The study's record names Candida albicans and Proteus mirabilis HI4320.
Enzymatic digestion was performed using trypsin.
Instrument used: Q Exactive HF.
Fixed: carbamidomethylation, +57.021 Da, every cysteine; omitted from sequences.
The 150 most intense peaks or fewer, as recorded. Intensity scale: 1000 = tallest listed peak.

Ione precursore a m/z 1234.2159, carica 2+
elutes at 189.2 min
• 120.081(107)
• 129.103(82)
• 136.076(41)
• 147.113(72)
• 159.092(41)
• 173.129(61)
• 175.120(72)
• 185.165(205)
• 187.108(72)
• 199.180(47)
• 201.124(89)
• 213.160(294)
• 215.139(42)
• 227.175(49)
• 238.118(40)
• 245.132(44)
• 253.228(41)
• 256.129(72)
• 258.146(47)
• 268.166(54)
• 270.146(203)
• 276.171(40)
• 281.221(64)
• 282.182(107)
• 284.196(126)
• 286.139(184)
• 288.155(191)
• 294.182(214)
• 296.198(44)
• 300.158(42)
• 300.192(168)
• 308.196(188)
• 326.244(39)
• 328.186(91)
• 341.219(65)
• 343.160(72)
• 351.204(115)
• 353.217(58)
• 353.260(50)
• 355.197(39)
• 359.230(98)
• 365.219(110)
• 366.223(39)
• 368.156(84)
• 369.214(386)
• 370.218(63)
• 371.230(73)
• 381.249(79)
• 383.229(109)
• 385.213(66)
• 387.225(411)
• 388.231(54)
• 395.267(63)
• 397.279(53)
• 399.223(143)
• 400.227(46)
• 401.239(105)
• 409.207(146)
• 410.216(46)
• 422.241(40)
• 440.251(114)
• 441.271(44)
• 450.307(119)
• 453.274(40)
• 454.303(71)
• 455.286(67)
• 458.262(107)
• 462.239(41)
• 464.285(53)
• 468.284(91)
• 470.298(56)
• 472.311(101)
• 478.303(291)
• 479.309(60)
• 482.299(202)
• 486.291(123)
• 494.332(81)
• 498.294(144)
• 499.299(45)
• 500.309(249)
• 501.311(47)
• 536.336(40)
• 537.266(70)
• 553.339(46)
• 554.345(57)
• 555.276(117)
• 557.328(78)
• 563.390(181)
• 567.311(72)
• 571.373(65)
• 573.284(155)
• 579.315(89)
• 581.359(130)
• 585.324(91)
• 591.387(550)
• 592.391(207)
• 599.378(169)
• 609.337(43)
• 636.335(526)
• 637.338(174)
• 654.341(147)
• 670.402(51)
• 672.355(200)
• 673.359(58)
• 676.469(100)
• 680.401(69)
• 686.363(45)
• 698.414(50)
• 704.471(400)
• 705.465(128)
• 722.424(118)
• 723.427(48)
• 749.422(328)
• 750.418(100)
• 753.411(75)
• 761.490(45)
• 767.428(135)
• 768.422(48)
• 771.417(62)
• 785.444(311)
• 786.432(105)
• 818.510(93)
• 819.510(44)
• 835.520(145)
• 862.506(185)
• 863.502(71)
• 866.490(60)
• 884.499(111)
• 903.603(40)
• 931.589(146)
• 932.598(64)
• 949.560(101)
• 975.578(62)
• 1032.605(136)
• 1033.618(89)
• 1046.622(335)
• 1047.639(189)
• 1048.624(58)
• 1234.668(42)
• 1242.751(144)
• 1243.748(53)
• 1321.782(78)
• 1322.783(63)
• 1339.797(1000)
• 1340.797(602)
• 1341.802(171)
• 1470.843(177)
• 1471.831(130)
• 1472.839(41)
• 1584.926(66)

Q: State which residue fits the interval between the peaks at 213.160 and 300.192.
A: For a gap of 87.032, the match is serine (S), with residue mass 87.032.

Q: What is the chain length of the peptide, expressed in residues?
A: Number of residues: 24.

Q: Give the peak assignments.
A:
mz,ion
147.113,y1 +K
294.182,y2 +F
409.207,y3 +D
579.315,y5 +GI
636.335,y6 +G
749.422,y7 +I
862.506,y8 +L
975.578,y9 +L
1032.605,y10 +G
1242.751,y12 +PL
1339.797,y13 +P
1470.843,y14 +M
213.160,b2 +IV
300.192,b3 +S
387.225,b4 +S
500.309,b5 +L
599.378,b6 +V
785.444,b8 +AD
129.103,y1-H2O
276.171,y2-H2O
1321.782,y13-H2O
282.182,b3-H2O
369.214,b4-H2O
482.299,b5-H2O
767.428,b8-H2O
866.490,b9-H2O
185.165,a2
359.230,a4
472.311,a5
173.129,int. SL-CO
187.108,int. VS
199.180,int. LL-CO
201.124,int. SL
227.175,int. LL
245.132,int. IM
268.166,int. PLG
270.146,int. SSL-H2O
284.196,int. LVA
286.139,int. VAD
288.155,int. SSL
308.196,int. PPL
328.186,int. DVI
341.219,int. LIGG
343.160,int. GGID
365.219,int. PPLG
371.230,int. SLVA
381.249,int. PLGL
397.279,int. LGLL
399.223,int. LVAD
478.303,int. PPLGL
494.332,int. PLGLL
591.387,int. PPLGLL
120.081,Imm-F
366.223,int. PPLG iso1
370.218,b4-H2O iso1
388.231,b4 iso1
400.227,int. LVAD iso1
479.309,int. PPLGL iso1
501.311,b5 iso1
592.391,int. PPLGLL iso1
637.338,y6 iso1
863.502,y8 iso1
1033.618,y10 iso1
1243.748,y12 iso1
1322.783,y13-H2O iso1
1340.797,y13 iso1
1341.802,y13 iso2

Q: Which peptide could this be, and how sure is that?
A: {"IVSSLVADVIMPPLGLLIGGIDFK": "firm, 99%"}